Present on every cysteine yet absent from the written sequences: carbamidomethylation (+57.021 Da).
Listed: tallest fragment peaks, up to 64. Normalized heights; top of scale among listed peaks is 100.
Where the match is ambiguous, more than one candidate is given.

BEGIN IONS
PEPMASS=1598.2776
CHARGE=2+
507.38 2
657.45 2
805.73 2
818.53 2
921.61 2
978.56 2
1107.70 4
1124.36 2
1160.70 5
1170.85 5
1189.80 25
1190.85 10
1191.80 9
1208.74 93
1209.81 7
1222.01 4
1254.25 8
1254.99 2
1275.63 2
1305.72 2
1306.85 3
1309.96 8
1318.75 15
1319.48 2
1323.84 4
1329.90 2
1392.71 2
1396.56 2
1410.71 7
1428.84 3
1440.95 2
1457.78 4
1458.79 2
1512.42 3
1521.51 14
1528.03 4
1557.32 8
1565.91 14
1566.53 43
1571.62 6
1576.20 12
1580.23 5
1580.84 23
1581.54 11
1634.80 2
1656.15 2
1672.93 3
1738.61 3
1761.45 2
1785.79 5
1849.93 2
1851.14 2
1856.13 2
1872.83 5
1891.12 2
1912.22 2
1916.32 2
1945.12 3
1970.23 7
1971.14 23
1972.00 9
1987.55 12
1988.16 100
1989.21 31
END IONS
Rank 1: (+26)-QLYEEEIRELQSQISDTSVVLSMDNSR
ID confidence: 0.35
Other possibilities: none close
Neutral mass: 3194.541 Da
Marked peaks: 921.61 (y8) | 1107.70 (y10) | 1189.80 (y21++) | 1208.74 (y11) | 1209.81 (y11 isotope) | 1254.25 (y22++) | 1305.72 (y12-H2O) | 1309.96 (y23-H2O++) | 1318.75 (y23++) | 1323.84 (y12) | 1410.71 (y13) | 1457.78 (b11) | 1458.79 (b11 isotope) | 1512.42 (y26-H2O++) | 1521.51 (y26++) | 1672.93 (b13) | 1785.79 (b14) | 1872.83 (b15) | 1988.16 (b16) | 1989.21 (b16 isotope)

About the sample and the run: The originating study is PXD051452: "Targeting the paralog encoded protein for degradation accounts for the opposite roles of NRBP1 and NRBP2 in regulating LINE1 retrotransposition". This one is from Homo sapiens. Digestion enzyme: trypsin. MS2 resolution: low (0.5 m/z tolerance).